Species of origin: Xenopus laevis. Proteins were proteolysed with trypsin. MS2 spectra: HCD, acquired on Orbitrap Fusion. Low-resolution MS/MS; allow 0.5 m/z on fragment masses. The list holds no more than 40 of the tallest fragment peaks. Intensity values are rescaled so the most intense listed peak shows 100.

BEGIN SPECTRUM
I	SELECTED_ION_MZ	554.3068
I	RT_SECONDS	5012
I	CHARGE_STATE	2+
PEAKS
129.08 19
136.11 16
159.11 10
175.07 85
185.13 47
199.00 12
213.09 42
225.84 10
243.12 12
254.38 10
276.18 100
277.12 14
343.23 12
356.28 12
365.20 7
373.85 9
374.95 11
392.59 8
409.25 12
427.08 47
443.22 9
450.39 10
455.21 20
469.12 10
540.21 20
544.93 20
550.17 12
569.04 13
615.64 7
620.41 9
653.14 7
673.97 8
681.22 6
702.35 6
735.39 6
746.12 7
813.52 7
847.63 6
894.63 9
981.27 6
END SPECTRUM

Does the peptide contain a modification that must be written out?
Yes, specifically trioxidation on C7.

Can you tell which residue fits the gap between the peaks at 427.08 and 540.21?
The spacing of 113.13 matches leucine or isoleucine (L/I), whose residue mass is 113.08.

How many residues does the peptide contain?
Length: 9 residues.

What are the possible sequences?
#1 VLIEILC(triox)TR 90%

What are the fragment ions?
276.18 = y2+; 175.07 = y1+; 185.13 = a2+; 427.08 = y3+; 213.09 = b2+; 455.21 = b4+; 540.21 = y4+; 653.14 = y5+

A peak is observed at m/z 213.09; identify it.
The signal at m/z 213.09 is annotated b2+: the first 2 residues (VL), charge 1+.

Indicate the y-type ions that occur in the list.
y1, y2, y3, y4 and y5.

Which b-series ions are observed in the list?
b2 and b4.